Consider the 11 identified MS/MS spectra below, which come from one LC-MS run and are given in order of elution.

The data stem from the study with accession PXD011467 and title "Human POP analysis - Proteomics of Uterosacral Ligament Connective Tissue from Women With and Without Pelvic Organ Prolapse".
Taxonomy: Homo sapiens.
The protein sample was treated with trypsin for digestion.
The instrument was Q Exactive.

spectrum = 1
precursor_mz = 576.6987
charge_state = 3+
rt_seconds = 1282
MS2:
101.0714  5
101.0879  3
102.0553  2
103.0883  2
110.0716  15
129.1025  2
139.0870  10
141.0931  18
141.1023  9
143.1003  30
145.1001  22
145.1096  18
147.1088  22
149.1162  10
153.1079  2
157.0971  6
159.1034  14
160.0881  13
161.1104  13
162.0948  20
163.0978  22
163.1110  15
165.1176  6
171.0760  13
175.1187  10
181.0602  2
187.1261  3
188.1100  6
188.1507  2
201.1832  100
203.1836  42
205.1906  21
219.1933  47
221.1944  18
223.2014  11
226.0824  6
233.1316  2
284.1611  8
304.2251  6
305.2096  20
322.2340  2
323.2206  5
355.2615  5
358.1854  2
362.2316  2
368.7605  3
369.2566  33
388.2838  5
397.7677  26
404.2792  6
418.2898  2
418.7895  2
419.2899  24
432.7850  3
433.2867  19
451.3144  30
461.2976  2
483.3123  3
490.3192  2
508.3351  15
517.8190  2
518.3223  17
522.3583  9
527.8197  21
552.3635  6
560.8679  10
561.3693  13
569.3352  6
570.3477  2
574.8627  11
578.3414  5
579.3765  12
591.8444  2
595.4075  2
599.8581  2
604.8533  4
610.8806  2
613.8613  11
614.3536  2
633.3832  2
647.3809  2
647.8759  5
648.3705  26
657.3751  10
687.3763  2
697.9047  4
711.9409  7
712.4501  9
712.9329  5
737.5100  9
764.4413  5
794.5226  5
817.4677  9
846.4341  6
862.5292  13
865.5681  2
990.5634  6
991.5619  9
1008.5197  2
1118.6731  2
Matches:
1) (itraq8)-K(itraq8)GAVPTDK(itraq8) (0.85)
Modifications: an iTRAQ 8-plex tag on the N-terminus, an iTRAQ 8-plex tag on K1 and an iTRAQ 8-plex tag on K8 | Theoretical neutral mass: 1727.0709 Da | Backbone bonds with an ion: 5 of 7 | Stretches of unproven order: P5-D7
Assigned peaks: y1 = 451.3144, y4 = 764.4413, y7 = 991.5619, b1 = 737.5100, b1(2+) = 369.2566, b2 = 794.5226, b2(2+) = 397.7677, b3 = 865.5681, b3(2+) = 433.2867, tag ion = 305.2096

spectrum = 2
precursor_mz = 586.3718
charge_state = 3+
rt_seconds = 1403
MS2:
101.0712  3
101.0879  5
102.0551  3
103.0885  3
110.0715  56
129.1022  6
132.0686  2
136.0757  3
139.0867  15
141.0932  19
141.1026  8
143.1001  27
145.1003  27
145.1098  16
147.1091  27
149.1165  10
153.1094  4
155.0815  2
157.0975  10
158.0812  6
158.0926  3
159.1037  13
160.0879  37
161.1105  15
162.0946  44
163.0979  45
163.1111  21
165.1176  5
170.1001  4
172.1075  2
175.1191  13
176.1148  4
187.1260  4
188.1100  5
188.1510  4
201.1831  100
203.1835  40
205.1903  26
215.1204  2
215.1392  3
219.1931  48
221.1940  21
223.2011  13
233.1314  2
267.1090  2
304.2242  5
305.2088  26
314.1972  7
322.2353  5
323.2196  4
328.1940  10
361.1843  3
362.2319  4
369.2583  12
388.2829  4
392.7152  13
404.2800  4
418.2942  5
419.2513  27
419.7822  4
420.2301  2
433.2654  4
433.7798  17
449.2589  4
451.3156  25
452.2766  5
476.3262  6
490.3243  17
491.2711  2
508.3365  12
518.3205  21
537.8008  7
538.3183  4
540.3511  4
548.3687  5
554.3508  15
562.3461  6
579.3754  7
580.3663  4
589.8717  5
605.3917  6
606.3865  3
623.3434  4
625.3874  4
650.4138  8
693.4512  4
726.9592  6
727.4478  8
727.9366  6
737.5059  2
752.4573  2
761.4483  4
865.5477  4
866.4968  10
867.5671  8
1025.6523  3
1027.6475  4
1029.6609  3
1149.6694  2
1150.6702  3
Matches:
1) (itraq8)-K(itraq8)ELQAAGK(itraq8) (0.90)
Modifications: an iTRAQ 8-plex tag on the N-terminus, an iTRAQ 8-plex tag on K1 and an iTRAQ 8-plex tag on K8 | Theoretical neutral mass: 1756.0975 Da | Backbone bonds with an ion: 7 of 7 | Stretches of unproven order: none
Assigned peaks: y1 = 451.3156, y2 = 508.3365, y3 = 579.3754, y4 = 650.4138, b1 = 737.5059, b1(2+) = 369.2583, b2(2+) = 433.7798, b3(2+) = 490.3243, b4(2+) = 554.3508, b5(2+) = 589.8717, b6(2+) = 625.3874, y3-NH3 = 562.3461, y5-NH3 = 761.4483, precursor-H2O(3+) = 580.3663, Q immonium = 101.0712, E immonium = 102.0551, tag ion = 305.2088

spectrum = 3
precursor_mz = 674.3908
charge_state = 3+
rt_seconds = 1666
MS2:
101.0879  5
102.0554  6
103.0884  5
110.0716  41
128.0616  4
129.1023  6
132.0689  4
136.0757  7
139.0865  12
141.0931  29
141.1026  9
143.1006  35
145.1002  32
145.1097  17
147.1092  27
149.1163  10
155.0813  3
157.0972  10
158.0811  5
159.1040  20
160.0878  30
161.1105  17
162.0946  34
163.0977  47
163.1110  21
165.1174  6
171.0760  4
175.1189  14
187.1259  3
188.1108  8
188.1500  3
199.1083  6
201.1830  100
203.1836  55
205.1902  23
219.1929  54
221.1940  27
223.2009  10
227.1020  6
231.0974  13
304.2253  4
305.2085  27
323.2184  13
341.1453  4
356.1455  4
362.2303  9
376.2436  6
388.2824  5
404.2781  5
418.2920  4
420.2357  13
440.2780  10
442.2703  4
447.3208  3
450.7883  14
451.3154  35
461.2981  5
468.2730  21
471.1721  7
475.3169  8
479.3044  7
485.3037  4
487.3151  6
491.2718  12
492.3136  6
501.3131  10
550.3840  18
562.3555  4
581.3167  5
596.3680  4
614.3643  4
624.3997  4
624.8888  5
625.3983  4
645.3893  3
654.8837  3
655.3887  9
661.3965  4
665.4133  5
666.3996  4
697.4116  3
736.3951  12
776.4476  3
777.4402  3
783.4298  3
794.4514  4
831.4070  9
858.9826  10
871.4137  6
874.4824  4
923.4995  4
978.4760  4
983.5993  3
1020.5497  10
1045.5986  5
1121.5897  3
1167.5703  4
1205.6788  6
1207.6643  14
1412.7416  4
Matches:
1) (itraq8)-YK(itraq8)TPEEDVK(itraq8) (0.90)
Modifications: an iTRAQ 8-plex tag on the N-terminus, an iTRAQ 8-plex tag on K2 and an iTRAQ 8-plex tag on K9 | Theoretical neutral mass: 2020.1609 Da | Backbone bonds with an ion: 8 of 8 | Stretches of unproven order: none
Assigned peaks: y1 = 451.3154, y2 = 550.3840, y3 = 665.4133, y4 = 794.4514, y5 = 923.4995, y6 = 1020.5497, y7 = 1121.5897, y8(2+) = 777.4402, b1 = 468.2730, b2(2+) = 450.7883, b3(2+) = 501.3131, b5(2+) = 614.3643, b7(2+) = 736.3951, y4-H2O = 776.4476, b2-NH3(2+) = 442.2703, b3-H2O = 983.5993, b3-H2O(2+) = 492.3136, a1 = 440.2780, E immonium = 102.0554, Y immonium = 136.0757, tag ion = 305.2085

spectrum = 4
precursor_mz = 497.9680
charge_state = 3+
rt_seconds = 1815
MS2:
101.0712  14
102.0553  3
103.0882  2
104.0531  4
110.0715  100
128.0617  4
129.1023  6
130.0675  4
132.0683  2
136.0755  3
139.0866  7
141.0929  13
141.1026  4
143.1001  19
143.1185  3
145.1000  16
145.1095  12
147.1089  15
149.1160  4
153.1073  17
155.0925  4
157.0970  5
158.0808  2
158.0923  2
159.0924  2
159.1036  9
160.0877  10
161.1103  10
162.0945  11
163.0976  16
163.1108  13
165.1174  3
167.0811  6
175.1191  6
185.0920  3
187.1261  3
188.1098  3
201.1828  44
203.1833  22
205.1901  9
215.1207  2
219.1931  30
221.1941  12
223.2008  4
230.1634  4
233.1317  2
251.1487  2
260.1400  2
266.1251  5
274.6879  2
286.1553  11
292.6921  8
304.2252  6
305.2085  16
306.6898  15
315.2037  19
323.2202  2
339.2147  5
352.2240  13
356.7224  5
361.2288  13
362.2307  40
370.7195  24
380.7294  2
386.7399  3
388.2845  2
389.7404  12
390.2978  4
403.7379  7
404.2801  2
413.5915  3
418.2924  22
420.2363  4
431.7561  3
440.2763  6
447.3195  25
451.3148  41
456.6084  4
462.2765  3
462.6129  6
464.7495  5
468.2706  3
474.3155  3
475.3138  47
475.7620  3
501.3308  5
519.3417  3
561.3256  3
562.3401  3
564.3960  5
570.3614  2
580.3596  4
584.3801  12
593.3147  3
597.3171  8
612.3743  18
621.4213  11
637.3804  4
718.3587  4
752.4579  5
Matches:
1) (itraq8)-GLHQMGIK(itraq8) (0.99)
Modifications: an iTRAQ 8-plex tag on the N-terminus and an iTRAQ 8-plex tag on K8 | Theoretical neutral mass: 1490.8853 Da | Backbone bonds with an ion: 7 of 7 | Stretches of unproven order: none
Assigned peaks: y1 = 451.3148, y2 = 564.3960, y3 = 621.4213, y4 = 752.4579, b1 = 362.2307, b2 = 475.3138, b3 = 612.3743, b3(2+) = 306.6898, b4(2+) = 370.7195, b6(2+) = 464.7495, a2 = 447.3195, a3 = 584.3801, Q immonium = 101.0712, M immonium = 104.0531, H immonium = 110.0715, tag ion = 305.2085

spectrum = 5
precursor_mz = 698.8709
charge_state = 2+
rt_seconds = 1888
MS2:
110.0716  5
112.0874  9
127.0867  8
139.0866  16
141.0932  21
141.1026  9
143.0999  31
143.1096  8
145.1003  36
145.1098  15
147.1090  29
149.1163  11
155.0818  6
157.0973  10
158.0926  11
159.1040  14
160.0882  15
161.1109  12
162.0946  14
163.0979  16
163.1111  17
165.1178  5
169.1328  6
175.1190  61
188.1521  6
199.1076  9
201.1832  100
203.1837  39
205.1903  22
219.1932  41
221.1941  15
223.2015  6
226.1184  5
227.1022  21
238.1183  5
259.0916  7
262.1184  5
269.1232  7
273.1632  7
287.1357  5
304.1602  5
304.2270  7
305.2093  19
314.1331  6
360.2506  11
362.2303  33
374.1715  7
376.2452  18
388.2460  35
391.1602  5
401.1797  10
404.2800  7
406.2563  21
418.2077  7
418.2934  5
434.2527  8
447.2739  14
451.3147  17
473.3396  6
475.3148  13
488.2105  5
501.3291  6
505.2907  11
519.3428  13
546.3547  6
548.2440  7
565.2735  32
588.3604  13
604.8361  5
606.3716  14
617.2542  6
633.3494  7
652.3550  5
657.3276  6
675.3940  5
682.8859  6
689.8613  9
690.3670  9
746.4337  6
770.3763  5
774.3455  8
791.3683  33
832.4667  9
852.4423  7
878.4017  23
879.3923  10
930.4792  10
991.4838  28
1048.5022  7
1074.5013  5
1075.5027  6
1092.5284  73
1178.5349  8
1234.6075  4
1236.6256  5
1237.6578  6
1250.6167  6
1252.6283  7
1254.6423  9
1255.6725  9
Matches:
1) (itraq8)-TLSPEFNER (0.99)
Modifications: an iTRAQ 8-plex tag on the N-terminus | Theoretical neutral mass: 1395.7301 Da | Backbone bonds with an ion: 7 of 8 | Stretches of unproven order: P4-E5
Assigned peaks: y1 = 175.1190, y2 = 304.1602, y3 = 418.2077, y4 = 565.2735, y6 = 791.3683, y7 = 878.4017, y8 = 991.4838, b1 = 406.2563, b2 = 519.3428, b3 = 606.3716, b5 = 832.4667, y1-NH3 = 158.0926, y2-NH3 = 287.1357, y3-NH3 = 401.1797, y4-NH3 = 548.2440, y6-NH3 = 774.3455, b2-H2O = 501.3291, b3-H2O = 588.3604, precursor-H2O(2+) = 689.8613, precursor-NH3(2+) = 690.3670, internal SPE = 314.1331, internal PEF = 374.1715, internal EFN = 391.1602, internal PEFN = 488.2105, internal PEFNE = 617.2542, R-NH3 immonium = 112.0874

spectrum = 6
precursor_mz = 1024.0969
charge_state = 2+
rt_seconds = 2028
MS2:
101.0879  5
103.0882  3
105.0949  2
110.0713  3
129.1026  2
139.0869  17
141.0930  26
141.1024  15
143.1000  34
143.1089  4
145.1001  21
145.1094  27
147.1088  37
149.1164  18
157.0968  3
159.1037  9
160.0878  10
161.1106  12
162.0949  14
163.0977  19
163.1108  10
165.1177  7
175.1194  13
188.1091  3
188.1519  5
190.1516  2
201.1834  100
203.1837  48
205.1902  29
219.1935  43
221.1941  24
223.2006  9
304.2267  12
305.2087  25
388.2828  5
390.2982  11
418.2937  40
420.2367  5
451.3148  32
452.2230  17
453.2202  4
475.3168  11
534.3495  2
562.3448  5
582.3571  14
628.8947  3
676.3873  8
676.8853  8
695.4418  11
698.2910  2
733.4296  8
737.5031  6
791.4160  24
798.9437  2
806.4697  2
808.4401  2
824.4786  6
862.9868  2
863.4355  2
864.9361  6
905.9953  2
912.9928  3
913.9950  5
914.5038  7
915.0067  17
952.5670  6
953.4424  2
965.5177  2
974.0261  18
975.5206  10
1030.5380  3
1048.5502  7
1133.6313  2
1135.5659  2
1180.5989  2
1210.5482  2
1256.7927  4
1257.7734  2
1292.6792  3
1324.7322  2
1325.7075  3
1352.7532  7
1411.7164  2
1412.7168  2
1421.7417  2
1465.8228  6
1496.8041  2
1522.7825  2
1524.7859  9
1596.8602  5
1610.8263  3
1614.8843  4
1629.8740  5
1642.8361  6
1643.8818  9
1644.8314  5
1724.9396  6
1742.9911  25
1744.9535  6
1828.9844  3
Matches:
1) (itraq8)-LGSNDK(itraq8)EIMK(itraq8) (0.99)
Modifications: an iTRAQ 8-plex tag on the N-terminus, an iTRAQ 8-plex tag on K6 and an iTRAQ 8-plex tag on K10 | Theoretical neutral mass: 2046.1911 Da | Backbone bonds with an ion: 9 of 9 | Stretches of unproven order: none
Assigned peaks: y1 = 451.3148, y2 = 582.3571, y3 = 695.4418, y4 = 824.4786, y5 = 1256.7927, y5(2+) = 628.8947, y9 = 1629.8740, b1 = 418.2937, b2 = 475.3168, b3 = 562.3448, b4 = 676.3873, b5 = 791.4160, b7 = 1352.7532, b7(2+) = 676.8853, b8 = 1465.8228, b8(2+) = 733.4296, b9 = 1596.8602, b9(2+) = 798.9437, y4-H2O = 806.4697, a1 = 390.2982, a3 = 534.3495, tag ion = 305.2087

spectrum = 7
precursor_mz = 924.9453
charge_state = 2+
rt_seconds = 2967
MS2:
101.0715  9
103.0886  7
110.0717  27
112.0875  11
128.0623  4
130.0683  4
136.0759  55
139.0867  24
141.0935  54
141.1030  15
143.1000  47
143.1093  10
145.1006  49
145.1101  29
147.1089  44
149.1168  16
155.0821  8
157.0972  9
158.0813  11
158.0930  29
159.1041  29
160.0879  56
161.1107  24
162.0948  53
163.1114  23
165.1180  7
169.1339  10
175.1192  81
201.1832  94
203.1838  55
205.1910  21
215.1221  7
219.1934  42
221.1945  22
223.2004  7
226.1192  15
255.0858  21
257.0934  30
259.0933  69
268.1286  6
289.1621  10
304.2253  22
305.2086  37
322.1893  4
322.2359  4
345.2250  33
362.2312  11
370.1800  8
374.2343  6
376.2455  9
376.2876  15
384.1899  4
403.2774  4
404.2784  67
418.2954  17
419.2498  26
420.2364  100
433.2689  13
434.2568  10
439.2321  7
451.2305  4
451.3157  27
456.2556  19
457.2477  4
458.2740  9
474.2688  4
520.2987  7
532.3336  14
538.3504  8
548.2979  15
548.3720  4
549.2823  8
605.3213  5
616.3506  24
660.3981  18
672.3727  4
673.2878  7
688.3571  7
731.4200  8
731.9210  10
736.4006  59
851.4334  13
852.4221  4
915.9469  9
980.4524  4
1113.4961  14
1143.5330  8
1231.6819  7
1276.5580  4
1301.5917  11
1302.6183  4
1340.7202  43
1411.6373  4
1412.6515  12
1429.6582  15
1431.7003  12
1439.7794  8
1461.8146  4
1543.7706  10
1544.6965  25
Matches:
1) (itraq8)-DQGTYEDYVEGLR (0.99)
Modifications: an iTRAQ 8-plex tag on the N-terminus | Theoretical neutral mass: 1847.8844 Da | Backbone bonds with an ion: 11 of 12 | Stretches of unproven order: G11-L12
Assigned peaks: y1 = 175.1192, y3 = 345.2250, y4 = 474.2688, y6 = 736.4006, y7 = 851.4334, y8 = 980.4524, y9 = 1143.5330, y11 = 1301.5917, y12 = 1429.6582, b1 = 420.2364, b2 = 548.2979, b3 = 605.3213, b7 = 1113.4961, b8 = 1276.5580, y1-NH3 = 158.0930, y4-H2O = 456.2556, y4-NH3 = 457.2477, y12-H2O = 1411.6373, y12-NH3 = 1412.6515, b4-H2O = 688.3571, b11-NH3 = 1544.6965, a2 = 520.2987, precursor-H2O(2+) = 915.9469, Q immonium = 101.0715, R-NH3 immonium = 112.0875, Y immonium = 136.0759

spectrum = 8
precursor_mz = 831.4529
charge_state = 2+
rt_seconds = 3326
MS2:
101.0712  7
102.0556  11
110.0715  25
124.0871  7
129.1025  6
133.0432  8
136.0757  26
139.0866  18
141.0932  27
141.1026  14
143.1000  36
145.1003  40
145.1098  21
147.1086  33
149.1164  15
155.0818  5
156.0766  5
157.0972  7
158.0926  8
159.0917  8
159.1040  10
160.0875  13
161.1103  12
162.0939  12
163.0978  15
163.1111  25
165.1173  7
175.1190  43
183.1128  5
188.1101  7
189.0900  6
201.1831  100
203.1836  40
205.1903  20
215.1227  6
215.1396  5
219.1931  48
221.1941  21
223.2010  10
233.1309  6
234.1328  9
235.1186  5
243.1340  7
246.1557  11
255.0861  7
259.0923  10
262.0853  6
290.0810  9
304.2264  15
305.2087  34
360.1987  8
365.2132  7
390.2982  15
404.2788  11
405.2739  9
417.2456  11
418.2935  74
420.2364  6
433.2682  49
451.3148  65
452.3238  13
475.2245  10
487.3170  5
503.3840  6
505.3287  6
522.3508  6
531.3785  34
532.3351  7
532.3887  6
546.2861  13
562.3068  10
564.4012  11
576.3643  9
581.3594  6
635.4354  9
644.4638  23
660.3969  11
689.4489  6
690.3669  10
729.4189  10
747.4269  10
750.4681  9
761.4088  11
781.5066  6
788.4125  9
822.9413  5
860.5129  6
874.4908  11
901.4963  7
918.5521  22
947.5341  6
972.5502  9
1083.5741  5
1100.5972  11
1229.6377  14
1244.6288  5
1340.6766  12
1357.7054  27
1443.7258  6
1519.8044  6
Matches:
1) (itraq8)-QEQALLEEIER (0.99)
Modifications: an iTRAQ 8-plex tag on the N-terminus | Theoretical neutral mass: 1660.8939 Da | Backbone bonds with an ion: 8 of 10 | Stretches of unproven order: L6-E7, I9-E10
Assigned peaks: y1 = 175.1190, y3 = 417.2456, y4 = 546.2861, y6 = 788.4125, y7 = 901.4963, y8 = 972.5502, y9 = 1100.5972, y10 = 1229.6377, b1 = 433.2682, b2 = 562.3068, b3 = 690.3669, b4 = 761.4088, b5 = 874.4908, y1-NH3 = 158.0926, y9-NH3 = 1083.5741, a1 = 405.2739, precursor-NH3(2+) = 822.9413, Q immonium = 101.0712, E immonium = 102.0556

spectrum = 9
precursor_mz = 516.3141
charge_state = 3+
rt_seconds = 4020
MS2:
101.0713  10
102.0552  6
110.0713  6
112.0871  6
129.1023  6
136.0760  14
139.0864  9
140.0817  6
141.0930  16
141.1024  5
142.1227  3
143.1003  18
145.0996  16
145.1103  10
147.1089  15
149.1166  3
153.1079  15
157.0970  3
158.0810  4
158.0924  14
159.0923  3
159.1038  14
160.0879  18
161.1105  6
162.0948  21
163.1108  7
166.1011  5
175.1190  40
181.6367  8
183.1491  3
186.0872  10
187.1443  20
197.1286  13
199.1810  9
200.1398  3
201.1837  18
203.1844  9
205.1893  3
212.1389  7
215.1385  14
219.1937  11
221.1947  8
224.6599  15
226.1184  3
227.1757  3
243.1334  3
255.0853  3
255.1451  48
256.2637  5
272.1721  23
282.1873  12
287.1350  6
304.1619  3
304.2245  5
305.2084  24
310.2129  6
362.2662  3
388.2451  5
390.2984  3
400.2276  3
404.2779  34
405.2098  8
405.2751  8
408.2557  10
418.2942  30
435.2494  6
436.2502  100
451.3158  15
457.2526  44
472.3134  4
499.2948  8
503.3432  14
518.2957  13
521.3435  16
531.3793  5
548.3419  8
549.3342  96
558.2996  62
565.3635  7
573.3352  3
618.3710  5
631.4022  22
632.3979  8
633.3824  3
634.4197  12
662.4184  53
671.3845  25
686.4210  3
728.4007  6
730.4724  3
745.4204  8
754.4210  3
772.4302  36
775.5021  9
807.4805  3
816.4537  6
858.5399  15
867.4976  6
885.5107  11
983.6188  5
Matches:
1) (itraq8)-MILLTLTGQPR (0.99)
Modifications: an iTRAQ 8-plex tag on the N-terminus | Theoretical neutral mass: 1545.9219 Da | Backbone bonds with an ion: 10 of 10 | Stretches of unproven order: none
Assigned peaks: y1 = 175.1190, y2 = 272.1721, y3 = 400.2276, y4 = 457.2526, y5 = 558.2996, y6 = 671.3845, y7 = 772.4302, y8 = 885.5107, b1 = 436.2502, b2 = 549.3342, b3 = 662.4184, b4 = 775.5021, y1-NH3 = 158.0924, y2-NH3 = 255.1451, y7-H2O = 754.4210, y8-H2O = 867.4976, b5-H2O = 858.5399, a1 = 408.2557, a2 = 521.3435, a3 = 634.4197, internal GQ = 186.0872, internal LT-CO = 187.1443, internal LT-H2O = 197.1286, internal IL-CO = 199.1810, internal LT = 215.1385, internal QP = 226.1184, internal IL = 227.1757, internal TGQ = 287.1350, Q immonium = 101.0713, R-NH3 immonium = 112.0871

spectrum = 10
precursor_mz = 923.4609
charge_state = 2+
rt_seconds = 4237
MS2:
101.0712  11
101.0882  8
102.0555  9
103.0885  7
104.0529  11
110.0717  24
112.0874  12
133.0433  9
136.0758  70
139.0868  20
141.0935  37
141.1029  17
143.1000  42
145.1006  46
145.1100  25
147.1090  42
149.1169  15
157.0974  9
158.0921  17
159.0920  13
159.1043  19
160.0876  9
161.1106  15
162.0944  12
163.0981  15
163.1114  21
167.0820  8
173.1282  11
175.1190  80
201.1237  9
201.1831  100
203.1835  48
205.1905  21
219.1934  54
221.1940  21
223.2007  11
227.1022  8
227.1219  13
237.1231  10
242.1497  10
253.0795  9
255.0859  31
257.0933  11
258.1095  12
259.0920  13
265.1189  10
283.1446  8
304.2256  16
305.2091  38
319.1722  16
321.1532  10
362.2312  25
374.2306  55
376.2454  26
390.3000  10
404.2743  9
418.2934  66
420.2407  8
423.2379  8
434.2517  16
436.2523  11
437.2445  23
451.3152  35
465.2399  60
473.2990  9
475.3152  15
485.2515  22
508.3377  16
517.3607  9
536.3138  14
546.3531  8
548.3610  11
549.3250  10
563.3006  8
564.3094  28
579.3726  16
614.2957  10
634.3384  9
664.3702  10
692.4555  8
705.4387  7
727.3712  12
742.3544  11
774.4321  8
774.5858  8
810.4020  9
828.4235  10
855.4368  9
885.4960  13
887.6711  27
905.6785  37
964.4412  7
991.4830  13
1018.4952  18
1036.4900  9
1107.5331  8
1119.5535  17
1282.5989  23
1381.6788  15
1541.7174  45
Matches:
1) (itraq8)-C(cam)VYTYIQEFYR (0.99)
Modifications: an iTRAQ 8-plex tag on the N-terminus and carbamidomethylation on C1 | Theoretical neutral mass: 1844.9074 Da | Backbone bonds with an ion: 9 of 10 | Stretches of unproven order: F9-Y10
Assigned peaks: y1 = 175.1190, y3 = 485.2515, y4 = 614.2957, y5 = 742.3544, y6 = 855.4368, y7 = 1018.4952, y8 = 1119.5535, y9 = 1282.5989, y10 = 1381.6788, b1 = 465.2399, b2 = 564.3094, b3 = 727.3712, b4 = 828.4235, b5 = 991.4830, y1-NH3 = 158.0921, y2-NH3 = 321.1532, b4-H2O = 810.4020, a1 = 437.2445, a2 = 536.3138, Q immonium = 101.0712, E immonium = 102.0555, R-NH3 immonium = 112.0874, C(cam) immonium = 133.0433, Y immonium = 136.0758

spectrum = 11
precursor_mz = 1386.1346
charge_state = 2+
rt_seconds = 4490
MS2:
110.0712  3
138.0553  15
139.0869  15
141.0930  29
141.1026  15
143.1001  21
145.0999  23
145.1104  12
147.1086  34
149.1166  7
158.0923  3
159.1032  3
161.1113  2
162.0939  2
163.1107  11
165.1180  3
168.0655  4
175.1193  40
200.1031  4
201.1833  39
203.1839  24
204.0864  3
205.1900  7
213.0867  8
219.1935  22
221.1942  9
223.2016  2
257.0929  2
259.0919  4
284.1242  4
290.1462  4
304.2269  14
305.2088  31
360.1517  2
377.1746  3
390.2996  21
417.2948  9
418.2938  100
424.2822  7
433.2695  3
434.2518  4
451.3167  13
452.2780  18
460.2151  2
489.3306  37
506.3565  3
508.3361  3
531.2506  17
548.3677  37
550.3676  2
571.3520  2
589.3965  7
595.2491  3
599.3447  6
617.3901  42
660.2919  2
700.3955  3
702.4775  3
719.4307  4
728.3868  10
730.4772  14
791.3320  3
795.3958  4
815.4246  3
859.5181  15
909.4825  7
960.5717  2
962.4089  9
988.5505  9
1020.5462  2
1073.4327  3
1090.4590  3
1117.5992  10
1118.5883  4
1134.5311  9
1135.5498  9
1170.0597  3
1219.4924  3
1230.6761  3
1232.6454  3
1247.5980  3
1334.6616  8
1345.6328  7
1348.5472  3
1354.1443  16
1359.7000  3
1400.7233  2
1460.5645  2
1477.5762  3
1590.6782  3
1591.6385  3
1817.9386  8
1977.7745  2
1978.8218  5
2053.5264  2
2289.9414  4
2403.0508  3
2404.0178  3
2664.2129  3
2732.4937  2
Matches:
1) (itraq8)-IAQLEEELEEEQGNMEAM(ox)SDR (0.95)
Modifications: an iTRAQ 8-plex tag on the N-terminus and oxidation on M18 | Theoretical neutral mass: 2770.2580 Da | Backbone bonds with an ion: 12 of 20 | Stretches of unproven order: E9-E16, A17-M18
Assigned peaks: y1 = 175.1193, y2 = 290.1462, y3 = 377.1746, y5 = 595.2491, b1 = 418.2938, b2 = 489.3306, b3 = 617.3901, b4 = 730.4772, b5 = 859.5181, b6 = 988.5505, b7 = 1117.5992, b8 = 1230.6761, y1-NH3 = 158.0923, y3-NH3 = 360.1517, y4-CH4SO = 460.2151, y5-CH4SO = 531.2506, y6-CH4SO = 660.2919, y7-CH4SO = 791.3320, y10-CH4SO = 1090.4590, y11-CH4SO = 1219.4924, y13-CH4SO = 1477.5762, a1 = 390.2996, a3 = 589.3965, a4 = 702.4775, tag ion = 305.2088